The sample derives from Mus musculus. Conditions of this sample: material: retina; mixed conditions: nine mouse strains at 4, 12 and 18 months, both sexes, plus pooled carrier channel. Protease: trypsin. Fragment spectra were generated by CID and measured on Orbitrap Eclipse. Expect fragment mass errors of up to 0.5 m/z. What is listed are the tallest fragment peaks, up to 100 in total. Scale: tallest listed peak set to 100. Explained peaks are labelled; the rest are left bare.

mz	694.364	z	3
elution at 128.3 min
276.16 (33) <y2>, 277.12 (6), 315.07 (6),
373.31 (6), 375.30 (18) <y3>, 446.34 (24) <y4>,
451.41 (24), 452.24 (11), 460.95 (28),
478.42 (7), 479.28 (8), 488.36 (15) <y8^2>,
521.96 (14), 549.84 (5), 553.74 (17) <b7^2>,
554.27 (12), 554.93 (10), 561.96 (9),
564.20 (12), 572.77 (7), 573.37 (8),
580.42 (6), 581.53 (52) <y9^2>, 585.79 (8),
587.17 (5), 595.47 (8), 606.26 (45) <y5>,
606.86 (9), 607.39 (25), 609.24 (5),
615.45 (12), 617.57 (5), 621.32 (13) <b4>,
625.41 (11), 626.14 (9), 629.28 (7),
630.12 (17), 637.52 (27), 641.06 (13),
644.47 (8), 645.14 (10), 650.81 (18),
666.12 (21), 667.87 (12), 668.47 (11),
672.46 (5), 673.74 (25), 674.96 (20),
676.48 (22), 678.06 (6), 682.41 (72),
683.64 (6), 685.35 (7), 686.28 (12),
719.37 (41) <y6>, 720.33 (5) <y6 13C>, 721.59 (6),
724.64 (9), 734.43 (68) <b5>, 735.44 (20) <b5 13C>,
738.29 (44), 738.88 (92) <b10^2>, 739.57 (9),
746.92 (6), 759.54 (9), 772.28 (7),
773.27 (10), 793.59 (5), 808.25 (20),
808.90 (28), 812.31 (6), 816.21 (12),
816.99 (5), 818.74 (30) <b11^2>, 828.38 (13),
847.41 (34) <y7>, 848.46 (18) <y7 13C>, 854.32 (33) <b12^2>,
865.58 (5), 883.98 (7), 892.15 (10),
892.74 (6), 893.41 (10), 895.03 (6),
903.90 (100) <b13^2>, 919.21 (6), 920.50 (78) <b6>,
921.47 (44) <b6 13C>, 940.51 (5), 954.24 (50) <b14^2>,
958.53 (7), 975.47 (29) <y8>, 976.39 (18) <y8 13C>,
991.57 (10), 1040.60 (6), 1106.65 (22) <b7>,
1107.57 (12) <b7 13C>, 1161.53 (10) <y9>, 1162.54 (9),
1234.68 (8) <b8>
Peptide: [TMTpro]-GGMALWWQQLC[Carbamidomethyl]AVTR, high, 99%
Intensity explained: 52%
Backbone bonds with an ion: 11 of 14
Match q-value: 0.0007
Neutral mass: 2080.070 Da
Order not shown by the fragments: G1-A4